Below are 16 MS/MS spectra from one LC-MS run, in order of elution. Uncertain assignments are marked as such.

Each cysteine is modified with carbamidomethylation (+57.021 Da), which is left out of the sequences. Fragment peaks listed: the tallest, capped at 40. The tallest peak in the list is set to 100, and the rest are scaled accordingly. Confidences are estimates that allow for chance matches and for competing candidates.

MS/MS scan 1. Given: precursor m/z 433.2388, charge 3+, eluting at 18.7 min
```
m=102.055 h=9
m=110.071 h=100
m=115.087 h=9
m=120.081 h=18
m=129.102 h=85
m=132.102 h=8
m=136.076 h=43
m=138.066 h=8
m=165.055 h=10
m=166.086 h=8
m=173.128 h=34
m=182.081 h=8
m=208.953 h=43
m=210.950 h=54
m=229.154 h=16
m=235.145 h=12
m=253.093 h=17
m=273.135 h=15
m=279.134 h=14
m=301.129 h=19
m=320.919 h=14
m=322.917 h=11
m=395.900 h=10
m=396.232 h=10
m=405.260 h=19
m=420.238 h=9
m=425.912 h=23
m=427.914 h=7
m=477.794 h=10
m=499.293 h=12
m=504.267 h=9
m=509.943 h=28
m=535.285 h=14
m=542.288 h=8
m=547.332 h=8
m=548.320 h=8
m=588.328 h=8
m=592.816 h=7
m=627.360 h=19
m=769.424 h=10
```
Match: HYVAAGERGKPL [favoured]
Measured neutral mass: 1296.695 Da
Explained peaks: 132.102 is y1 +L; 229.154 is y2 +P; 499.293 is y10 2+; 301.129 is b2 +HY; 535.285 is b10 2+; 273.135 is a2; 102.055 is imm. E; 110.071 is imm. H; 136.076 is imm. Y

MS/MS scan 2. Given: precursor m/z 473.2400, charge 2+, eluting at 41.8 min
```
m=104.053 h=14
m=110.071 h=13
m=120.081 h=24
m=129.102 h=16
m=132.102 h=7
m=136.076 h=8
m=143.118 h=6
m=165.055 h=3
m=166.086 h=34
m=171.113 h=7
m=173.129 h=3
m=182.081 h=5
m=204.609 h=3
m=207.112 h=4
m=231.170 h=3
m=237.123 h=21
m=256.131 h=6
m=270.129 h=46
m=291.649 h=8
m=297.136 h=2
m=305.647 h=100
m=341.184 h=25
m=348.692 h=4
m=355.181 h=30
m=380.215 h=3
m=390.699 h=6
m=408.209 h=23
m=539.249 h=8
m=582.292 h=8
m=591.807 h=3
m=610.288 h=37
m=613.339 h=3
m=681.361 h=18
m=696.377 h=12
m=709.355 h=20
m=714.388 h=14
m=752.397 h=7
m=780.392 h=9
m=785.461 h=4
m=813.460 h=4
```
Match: RNHMAVAF [probable]
Modified residues: none | Share of listed intensity explained: 76% | Backbone bonds with an ion: 5 of 7 | Measured neutral mass: 944.465 Da
Explained peaks: 166.086 is y1 +F; 237.123 is y2 +A; 408.209 is b3 +RNH; 539.249 is b4 +M; 270.129 is b4 2+; 610.288 is b5 +A; 305.647 is b5 2+; 709.355 is b6 +V; 355.181 is b6 2+; 780.392 is b7 +A; 390.699 is b7 2+; 297.136 is b5-NH3 2+; 380.215 is a3; 582.292 is a5; 681.361 is a6; 752.397 is a7; 143.118 is internal AV-CO; 171.113 is internal AV; 104.053 is imm. M; 110.071 is imm. H; 120.081 is imm. F

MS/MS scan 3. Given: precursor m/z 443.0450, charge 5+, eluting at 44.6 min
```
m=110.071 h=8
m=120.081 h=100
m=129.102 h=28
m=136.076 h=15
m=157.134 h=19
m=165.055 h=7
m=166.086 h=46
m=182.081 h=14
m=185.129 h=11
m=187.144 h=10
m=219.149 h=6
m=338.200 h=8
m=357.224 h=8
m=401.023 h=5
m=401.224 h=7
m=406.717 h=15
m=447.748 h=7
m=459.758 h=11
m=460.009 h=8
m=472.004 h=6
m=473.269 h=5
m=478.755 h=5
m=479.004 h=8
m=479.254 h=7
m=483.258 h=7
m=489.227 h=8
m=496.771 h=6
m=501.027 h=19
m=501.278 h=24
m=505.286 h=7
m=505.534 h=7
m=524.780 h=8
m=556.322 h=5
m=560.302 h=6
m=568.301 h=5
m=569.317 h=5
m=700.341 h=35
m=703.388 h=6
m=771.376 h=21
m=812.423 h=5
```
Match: SRLPKDDVHAKESKINQVF [probable]
Modified residues: none | Share of listed intensity explained: 38% | Backbone bonds with an ion: 5 of 18 | Measured neutral mass: 2210.189 Da
Explained peaks: 166.086 is y1 +F; 357.224 is b3 +SRL; 812.423 is b7; 406.717 is b7 2+; 524.780 is b9 2+ +VH; 560.302 is b10 2+ +A; 473.269 is internal KESK; 110.071 is imm. H; 120.081 is imm. F

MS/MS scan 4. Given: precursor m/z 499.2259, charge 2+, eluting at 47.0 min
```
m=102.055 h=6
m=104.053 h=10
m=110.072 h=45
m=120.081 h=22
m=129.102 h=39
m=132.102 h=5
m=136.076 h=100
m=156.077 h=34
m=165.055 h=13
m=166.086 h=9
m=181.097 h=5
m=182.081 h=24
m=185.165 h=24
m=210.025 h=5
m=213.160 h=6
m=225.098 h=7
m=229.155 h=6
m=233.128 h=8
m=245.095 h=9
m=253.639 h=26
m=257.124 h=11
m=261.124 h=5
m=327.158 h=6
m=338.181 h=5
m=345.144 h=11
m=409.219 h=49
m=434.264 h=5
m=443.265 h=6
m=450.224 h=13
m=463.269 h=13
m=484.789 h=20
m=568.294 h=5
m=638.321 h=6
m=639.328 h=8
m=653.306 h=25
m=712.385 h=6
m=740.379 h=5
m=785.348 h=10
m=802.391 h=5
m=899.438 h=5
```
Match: HSLAPM(+15.99)YY [secure]
Modified residues: oxidation on M6 | Share of listed intensity explained: 51% | Backbone bonds with an ion: 6 of 7 | Measured neutral mass: 996.437 Da
Explained peaks: 182.081 is y1 +Y; 345.144 is y2 +Y; 225.098 is b2 +HS; 338.181 is b3 +L; 409.219 is b4 +A; 253.639 is b5 2+ +P; 653.306 is b6 +M(+15.99); 327.158 is b6 2+; 245.095 is internal PM(+15.99); 104.053 is imm. M; 110.072 is imm. H; 136.076 is imm. Y

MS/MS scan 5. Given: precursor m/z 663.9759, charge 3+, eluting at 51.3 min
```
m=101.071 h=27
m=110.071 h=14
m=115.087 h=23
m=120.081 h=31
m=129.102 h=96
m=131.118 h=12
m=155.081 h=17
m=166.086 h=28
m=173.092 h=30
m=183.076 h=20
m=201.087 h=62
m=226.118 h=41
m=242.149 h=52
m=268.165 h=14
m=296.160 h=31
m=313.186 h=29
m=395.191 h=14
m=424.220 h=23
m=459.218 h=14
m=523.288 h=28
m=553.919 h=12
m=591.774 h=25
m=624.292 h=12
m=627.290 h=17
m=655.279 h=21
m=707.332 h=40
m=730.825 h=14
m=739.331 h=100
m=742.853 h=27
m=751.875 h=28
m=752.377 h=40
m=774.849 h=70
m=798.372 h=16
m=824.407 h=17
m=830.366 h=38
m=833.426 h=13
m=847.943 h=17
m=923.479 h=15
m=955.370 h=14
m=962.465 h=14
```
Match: EALQAPACHENM(+15.99)VKVGGY [probable]
Modified residues: oxidation on M12 | Share of listed intensity explained: 57% | Backbone bonds with an ion: 6 of 17 | Measured neutral mass: 1988.906 Da
Explained peaks: 395.191 is y4; 523.288 is y5 +K; 655.279 is y11 2+; 739.331 is y13 2+ +PA; 774.849 is y14 2+ +A; 201.087 is b2 +EA; 798.372 is b14 2+; 707.332 is y13-CH4SO 2+; 730.825 is y13-NH3 2+; 742.853 is y14-CH4SO 2+; 830.366 is y15-NH3 2+; 183.076 is b2-H2O; 296.160 is b3-H2O; 424.220 is b4-H2O; 173.092 is a2; 242.149 is internal LQ; 313.186 is internal ALQ; 101.071 is imm. Q; 110.071 is imm. H

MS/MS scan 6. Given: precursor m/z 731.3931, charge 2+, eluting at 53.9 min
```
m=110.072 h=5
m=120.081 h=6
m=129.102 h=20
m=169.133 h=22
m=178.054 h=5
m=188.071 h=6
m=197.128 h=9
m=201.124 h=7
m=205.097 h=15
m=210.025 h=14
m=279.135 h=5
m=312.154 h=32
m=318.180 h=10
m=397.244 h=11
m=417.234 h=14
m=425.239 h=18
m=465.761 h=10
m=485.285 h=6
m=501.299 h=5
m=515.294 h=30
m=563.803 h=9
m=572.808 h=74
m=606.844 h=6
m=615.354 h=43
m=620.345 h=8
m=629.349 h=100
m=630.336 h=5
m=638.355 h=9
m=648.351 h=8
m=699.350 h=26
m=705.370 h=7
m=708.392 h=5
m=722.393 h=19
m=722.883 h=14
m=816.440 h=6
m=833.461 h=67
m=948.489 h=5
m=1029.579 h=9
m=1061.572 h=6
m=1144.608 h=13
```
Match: RKEAYGKPVDIW [secure]
Modified residues: none | Share of listed intensity explained: 73% | Backbone bonds with an ion: 8 of 11 | Measured neutral mass: 1460.772 Da
Explained peaks: 205.097 is y1 +W; 318.180 is y2 +I; 485.285 is b4; 648.351 is b5 +Y; 705.370 is b6 +G; 833.461 is b7 +K; 417.234 is b7 2+; 465.761 is b8 2+ +P; 1029.579 is b9 +V; 515.294 is b9 2+; 1144.608 is b10 +D; 572.808 is b10 2+; 629.349 is b11 2+ +I; 630.336 is b5-H2O; 816.440 is b7-NH3; 563.803 is b10-H2O 2+; 620.345 is b11-H2O 2+; 722.393 is prec-H2O 2+; 722.883 is prec-NH3 2+; 169.133 is internal PV-CO; 197.128 is internal PV; 312.154 is internal PVD; 425.239 is internal PVDI

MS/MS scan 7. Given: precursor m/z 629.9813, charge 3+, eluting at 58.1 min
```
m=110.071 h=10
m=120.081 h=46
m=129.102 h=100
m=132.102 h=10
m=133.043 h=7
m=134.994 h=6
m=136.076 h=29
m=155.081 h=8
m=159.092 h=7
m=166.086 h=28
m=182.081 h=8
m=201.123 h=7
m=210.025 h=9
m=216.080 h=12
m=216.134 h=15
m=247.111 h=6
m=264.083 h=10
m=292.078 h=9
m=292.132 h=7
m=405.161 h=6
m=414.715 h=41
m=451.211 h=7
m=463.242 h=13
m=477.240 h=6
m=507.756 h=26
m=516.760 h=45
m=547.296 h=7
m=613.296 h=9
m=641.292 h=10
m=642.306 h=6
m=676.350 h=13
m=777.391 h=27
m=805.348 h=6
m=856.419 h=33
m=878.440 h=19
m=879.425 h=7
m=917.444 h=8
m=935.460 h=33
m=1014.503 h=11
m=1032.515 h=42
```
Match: SKSKDFYPGTTERVCL [secure]
Modified residues: only the fixed ones | Share of listed intensity explained: 55% | Backbone bonds with an ion: 9 of 15 | Measured neutral mass: 1886.922 Da
Explained peaks: 132.102 is y1 +L; 292.132 is y2 +C; 547.296 is y4 +RV; 676.350 is y5 +E; 777.391 is y6 +T; 878.440 is y7 +T; 935.460 is y8 +G; 1032.515 is y9 +P; 516.760 is y9 2+; 216.134 is b2 +SK; 856.419 is b7; 477.240 is b8 2+ +P; 917.444 is y8-H2O; 1014.503 is y9-H2O; 507.756 is y9-H2O 2+; 155.081 is internal PG; 120.081 is imm. F; 133.043 is imm. C(cam); 136.076 is imm. Y

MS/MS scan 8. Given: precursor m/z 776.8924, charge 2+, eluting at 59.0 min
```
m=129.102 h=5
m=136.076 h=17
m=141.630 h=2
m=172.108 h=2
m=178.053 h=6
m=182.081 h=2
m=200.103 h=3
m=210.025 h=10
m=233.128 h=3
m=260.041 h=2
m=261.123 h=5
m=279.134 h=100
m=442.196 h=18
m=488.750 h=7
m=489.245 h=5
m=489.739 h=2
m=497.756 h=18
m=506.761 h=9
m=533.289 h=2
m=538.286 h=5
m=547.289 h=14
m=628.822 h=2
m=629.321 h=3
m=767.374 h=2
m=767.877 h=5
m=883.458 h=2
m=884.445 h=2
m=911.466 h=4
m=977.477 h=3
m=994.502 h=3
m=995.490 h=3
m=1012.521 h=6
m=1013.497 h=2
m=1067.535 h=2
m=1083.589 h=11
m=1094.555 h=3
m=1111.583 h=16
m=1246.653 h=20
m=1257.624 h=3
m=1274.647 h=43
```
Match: QAGSARSGPVTVYPY [probable]
Modified residues: none | Share of listed intensity explained: 82% | Backbone bonds with an ion: 6 of 14 | Measured neutral mass: 1551.770 Da
Explained peaks: 182.081 is y1 +Y; 279.134 is y2 +P; 442.196 is y3 +Y; 200.103 is b2 +QA; 911.466 is b10; 1012.521 is b11 +T; 506.761 is b11 2+; 1111.583 is b12 +V; 1274.647 is b13 +Y; 261.123 is y2-H2O; 994.502 is b11-H2O; 995.490 is b11-NH3; 497.756 is b11-H2O 2+; 1094.555 is b12-NH3; 547.289 is b12-H2O 2+; 1257.624 is b13-NH3; 628.822 is b13-H2O 2+; 172.108 is a2; 1083.589 is a12; 1246.653 is a13; 136.076 is imm. Y; 629.321 is b13-H2O 2+ isotope

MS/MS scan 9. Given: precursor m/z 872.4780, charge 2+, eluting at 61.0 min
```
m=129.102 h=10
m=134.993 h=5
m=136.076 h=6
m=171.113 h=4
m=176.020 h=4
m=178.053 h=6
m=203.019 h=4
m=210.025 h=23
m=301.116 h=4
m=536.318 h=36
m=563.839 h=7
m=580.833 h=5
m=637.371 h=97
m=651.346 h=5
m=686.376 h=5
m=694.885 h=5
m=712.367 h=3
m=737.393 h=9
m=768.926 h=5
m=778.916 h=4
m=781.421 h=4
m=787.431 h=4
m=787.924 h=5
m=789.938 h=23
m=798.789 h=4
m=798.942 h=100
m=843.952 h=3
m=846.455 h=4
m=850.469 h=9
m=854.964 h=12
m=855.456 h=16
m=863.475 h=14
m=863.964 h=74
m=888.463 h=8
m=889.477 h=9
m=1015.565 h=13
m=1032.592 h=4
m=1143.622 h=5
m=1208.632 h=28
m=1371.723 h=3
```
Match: GIGQDIQPKRDLTRF [secure]
Modified residues: none | Share of listed intensity explained: 58% | Backbone bonds with an ion: 8 of 14 | Measured neutral mass: 1742.941 Da
Explained peaks: 536.318 is y4; 651.346 is y5 +D; 1032.592 is y8 +PKR; 580.833 is y9 2+ +Q; 637.371 is y10 2+ +I; 694.885 is y11 2+ +D; 787.431 is y13 2+ +GQ; 171.113 is b2 +GI; 712.367 is b7; 1208.632 is b11; 789.938 is b14 2+ +LTR; 1015.565 is y8-NH3; 1143.622 is y9-NH3; 1371.723 is y11-NH3; 686.376 is y11-NH3 2+; 778.916 is y13-NH3 2+; 781.421 is b14-NH3 2+; 863.475 is prec-H2O 2+; 863.964 is prec-NH3 2+; 301.116 is internal GQD

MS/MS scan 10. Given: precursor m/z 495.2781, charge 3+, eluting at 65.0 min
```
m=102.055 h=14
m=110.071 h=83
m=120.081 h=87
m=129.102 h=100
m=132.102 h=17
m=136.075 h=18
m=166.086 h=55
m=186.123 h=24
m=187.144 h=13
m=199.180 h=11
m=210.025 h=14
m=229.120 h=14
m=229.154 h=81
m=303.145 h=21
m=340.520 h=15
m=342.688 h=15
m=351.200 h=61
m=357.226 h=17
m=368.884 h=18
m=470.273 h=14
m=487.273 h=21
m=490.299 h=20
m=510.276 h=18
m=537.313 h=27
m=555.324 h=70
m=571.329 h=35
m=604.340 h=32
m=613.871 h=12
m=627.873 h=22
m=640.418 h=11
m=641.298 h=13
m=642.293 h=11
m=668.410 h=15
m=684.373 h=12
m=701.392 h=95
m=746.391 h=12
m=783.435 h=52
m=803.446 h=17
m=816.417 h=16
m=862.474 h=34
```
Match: SRLPTIDPNTRTL [secure]
Modified residues: none | Share of listed intensity explained: 42% | Backbone bonds with an ion: 7 of 12 | Measured neutral mass: 1482.812 Da
Explained peaks: 132.102 is y1 +L; 490.299 is y4 +TRT; 604.340 is y5 +N; 701.392 is y6 +P; 351.200 is y6 2+; 816.417 is y7 +D; 357.226 is b3 +SRL; 555.324 is b5 +PT; 668.410 is b6 +I; 783.435 is b7 +D; 186.123 is y3-H2O 2+; 684.373 is y6-NH3; 342.688 is y6-NH3 2+; 537.313 is b5-H2O; 862.474 is b8-H2O; 229.120 is internal ID

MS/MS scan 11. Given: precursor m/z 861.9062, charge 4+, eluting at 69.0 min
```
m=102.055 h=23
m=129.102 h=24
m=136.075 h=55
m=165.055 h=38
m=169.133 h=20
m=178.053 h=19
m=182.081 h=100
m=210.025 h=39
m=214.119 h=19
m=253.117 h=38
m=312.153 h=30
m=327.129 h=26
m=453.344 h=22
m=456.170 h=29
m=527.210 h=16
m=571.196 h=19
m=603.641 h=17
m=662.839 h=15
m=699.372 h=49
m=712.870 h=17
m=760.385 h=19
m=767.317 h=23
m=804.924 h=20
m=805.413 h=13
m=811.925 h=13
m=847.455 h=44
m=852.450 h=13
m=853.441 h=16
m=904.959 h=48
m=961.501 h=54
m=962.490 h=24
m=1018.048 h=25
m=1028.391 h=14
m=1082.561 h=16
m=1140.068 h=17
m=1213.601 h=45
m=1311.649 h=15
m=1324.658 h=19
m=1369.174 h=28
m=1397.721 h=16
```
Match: VKKDQLGKNEEGAPQEGILEDM(+15.99)PVDPDNEAY [probable]
Modified residues: oxidation on M22 | Share of listed intensity explained: 62% | Backbone bonds with an ion: 12 of 30 | Measured neutral mass: 3443.596 Da
Explained peaks: 182.081 is y1 +Y; 253.117 is y2 +A; 1397.721 is b13; 699.372 is b13 2+; 811.925 is b15 2+ +PQ; 904.959 is b17 2+ +EG; 603.641 is b17 3+; 961.501 is b18 2+ +I; 1018.048 is b19 2+ +L; 1082.561 is b20 2+ +E; 1140.068 is b21 2+ +D; 760.385 is b21 3+; 1213.601 is b22 2+ +M(+15.99); 1311.649 is b24 2+ +PV; 1369.174 is b25 2+ +D; 312.153 is internal PVD; 327.129 is internal PDN; 456.170 is internal PDNE; 527.210 is internal PDNEA; 102.055 is imm. E; 136.075 is imm. Y

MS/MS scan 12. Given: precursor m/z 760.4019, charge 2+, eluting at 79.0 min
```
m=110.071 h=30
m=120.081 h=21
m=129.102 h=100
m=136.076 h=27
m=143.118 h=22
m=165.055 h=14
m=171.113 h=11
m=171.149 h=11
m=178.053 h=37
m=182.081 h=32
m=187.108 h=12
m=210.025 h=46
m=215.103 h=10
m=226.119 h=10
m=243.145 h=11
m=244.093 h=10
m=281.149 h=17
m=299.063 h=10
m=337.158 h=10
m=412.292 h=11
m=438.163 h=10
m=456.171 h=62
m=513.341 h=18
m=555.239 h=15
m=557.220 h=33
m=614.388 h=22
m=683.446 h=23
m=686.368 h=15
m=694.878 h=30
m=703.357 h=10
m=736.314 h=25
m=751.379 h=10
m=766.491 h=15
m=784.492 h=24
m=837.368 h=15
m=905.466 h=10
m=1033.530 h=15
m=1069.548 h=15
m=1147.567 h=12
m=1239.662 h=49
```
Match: AVKLGTITPDGADVY [probable]
Modified residues: none | Share of listed intensity explained: 39% | Backbone bonds with an ion: 6 of 14 | Measured neutral mass: 1518.789 Da
Explained peaks: 182.081 is y1 +Y; 281.149 is y2 +V; 736.314 is y7; 837.368 is y8 +T; 171.113 is b2 +AV; 412.292 is b4 +KL; 683.446 is b7 +GTI; 784.492 is b8 +T; 1239.662 is b13; 143.118 is a2; 244.093 is internal DGA; 456.171 is internal PDGAD; 555.239 is internal PDGADV; 136.076 is imm. Y

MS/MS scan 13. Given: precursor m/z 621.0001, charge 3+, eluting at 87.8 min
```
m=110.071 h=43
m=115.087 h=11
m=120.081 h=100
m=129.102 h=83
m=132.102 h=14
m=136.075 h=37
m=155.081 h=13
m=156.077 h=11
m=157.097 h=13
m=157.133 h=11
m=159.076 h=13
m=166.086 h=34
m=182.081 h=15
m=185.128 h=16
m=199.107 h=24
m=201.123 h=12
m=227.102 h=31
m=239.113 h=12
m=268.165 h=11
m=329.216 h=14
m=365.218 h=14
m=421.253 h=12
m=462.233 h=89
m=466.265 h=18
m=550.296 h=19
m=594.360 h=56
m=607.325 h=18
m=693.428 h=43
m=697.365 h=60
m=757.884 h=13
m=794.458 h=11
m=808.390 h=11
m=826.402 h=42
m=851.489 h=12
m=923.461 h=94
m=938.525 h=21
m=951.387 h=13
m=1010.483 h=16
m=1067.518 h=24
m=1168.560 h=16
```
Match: KVTPPAVTGSPEFERVF [secure]
Modified residues: none | Share of listed intensity explained: 71% | Backbone bonds with an ion: 11 of 16 | Measured neutral mass: 1859.978 Da
Explained peaks: 166.086 is y1 +F; 421.253 is y3 +RV; 550.296 is y4 +E; 697.365 is y5 +F; 826.402 is y6 +E; 923.461 is y7 +P; 462.233 is y7 2+; 1010.483 is y8 +S; 1067.518 is y9 +G; 1168.560 is y10 +T; 329.216 is b3 +KVT; 594.360 is b6 +PPA; 693.428 is b7 +V; 851.489 is b9 +TG; 938.525 is b10 +S; 808.390 is y6-H2O; 757.884 is y14-H2O 2+; 159.076 is internal TG; 199.107 is internal TP; 201.123 is internal VT; 227.102 is internal PE; 268.165 is internal PAV; 365.218 is internal PPAV; 466.265 is internal PPAVT; 120.081 is imm. F

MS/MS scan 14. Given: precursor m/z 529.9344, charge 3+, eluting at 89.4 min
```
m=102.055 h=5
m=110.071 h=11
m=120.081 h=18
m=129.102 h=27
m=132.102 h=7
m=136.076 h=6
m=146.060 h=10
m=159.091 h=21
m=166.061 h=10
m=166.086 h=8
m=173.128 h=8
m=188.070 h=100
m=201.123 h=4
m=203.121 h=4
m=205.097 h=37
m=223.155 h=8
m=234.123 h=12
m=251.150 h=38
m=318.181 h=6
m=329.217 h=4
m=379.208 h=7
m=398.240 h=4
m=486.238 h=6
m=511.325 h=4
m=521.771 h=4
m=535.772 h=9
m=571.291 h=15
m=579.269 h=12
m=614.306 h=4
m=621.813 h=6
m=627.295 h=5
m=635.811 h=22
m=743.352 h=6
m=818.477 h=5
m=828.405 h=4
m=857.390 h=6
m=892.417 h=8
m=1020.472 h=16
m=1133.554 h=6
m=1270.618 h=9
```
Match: LHQSSDRFVAELW [secure]
Modified residues: none | Share of listed intensity explained: 43% | Backbone bonds with an ion: 7 of 12 | Measured neutral mass: 1586.781 Da
Explained peaks: 205.097 is y1 +W; 318.181 is y2 +L; 251.150 is b2 +LH; 379.208 is b3 +Q; 486.238 is b8 2+; 535.772 is b9 2+ +V; 571.291 is b10 2+ +A; 1270.618 is b11 +E; 635.811 is b11 2+; 627.295 is b11-NH3 2+; 223.155 is a2; 102.055 is imm. E; 110.071 is imm. H; 120.081 is imm. F; 159.091 is imm. W

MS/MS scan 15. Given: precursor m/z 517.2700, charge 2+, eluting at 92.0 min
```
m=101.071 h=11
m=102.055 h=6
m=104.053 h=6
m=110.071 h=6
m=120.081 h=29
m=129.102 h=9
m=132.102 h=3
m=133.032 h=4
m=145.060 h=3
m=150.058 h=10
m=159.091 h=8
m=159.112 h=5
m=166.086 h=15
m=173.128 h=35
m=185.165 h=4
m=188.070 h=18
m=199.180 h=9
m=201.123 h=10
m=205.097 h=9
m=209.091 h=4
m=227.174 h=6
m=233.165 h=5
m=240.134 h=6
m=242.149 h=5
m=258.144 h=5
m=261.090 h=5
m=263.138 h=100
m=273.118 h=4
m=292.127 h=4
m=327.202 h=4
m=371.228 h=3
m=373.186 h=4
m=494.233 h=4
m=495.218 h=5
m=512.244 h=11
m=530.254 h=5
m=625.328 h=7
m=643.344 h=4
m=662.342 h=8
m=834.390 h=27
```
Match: SGQGSLLQPF [secure]
Modified residues: none | Share of listed intensity explained: 64% | Backbone bonds with an ion: 6 of 9 | Measured neutral mass: 1032.525 Da
Explained peaks: 166.086 is y1 +F; 263.138 is y2 +P; 145.060 is b2 +SG; 273.118 is b3 +Q; 530.254 is b6 +GSL; 643.344 is b7 +L; 373.186 is y3-H2O; 512.244 is b6-H2O; 625.328 is b7-H2O; 173.128 is internal SL-CO; 199.180 is internal LL-CO; 201.123 is internal SL; 227.174 is internal LL; 240.134 is internal GSL-H2O; 242.149 is internal LQ; 258.144 is internal GSL; 371.228 is internal GSLL; 101.071 is imm. Q; 120.081 is imm. F

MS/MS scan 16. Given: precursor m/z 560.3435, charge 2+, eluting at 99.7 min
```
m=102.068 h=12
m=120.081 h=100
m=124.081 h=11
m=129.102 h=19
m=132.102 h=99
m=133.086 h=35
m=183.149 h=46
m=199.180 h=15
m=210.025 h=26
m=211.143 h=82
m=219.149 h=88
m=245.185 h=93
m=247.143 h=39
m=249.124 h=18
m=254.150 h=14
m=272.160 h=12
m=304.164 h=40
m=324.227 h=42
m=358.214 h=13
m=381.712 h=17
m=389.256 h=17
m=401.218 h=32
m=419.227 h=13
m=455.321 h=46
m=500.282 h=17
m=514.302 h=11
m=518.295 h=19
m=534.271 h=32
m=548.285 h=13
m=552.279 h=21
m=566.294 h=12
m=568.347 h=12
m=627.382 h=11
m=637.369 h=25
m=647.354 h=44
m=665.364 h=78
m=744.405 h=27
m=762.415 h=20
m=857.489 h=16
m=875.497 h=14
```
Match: VFGITFPLLL [secure]
Modified residues: none | Share of listed intensity explained: 77% | Backbone bonds with an ion: 7 of 9 | Measured neutral mass: 1118.672 Da
Explained peaks: 132.102 is y1 +L; 245.185 is y2 +L; 455.321 is y4 +PL; 247.143 is b2 +VF; 304.164 is b3 +G; 518.295 is b5 +IT; 665.364 is b6 +F; 762.415 is b7 +P; 875.497 is b8 +L; 500.282 is b5-H2O; 647.354 is b6-H2O; 744.405 is b7-H2O; 857.489 is b8-H2O; 219.149 is a2; 637.369 is a6; 183.149 is internal PL-CO; 211.143 is internal PL; 249.124 is internal TF; 254.150 is internal GIT-H2O; 272.160 is internal GIT; 324.227 is internal PLL; 358.214 is internal FPL; 419.227 is internal FGIT; 120.081 is imm. F

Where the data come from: Material from Homo sapiens was analysed. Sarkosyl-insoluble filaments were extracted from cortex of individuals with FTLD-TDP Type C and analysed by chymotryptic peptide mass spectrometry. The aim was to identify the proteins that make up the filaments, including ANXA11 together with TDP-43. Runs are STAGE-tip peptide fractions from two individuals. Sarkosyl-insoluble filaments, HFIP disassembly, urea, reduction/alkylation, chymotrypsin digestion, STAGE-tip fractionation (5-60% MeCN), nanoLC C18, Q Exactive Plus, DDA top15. Experimental condition: material: prefrontal cortex, sarkosyl-insoluble filament extract; clinical group: FTLD-TDP type C; extract: sarkosyl-insoluble, chymotrypsin digest; fraction: 4. Digestion was done with chymotrypsin. The fragmentation method was HCD, and the measurements were made on Q Exactive Plus.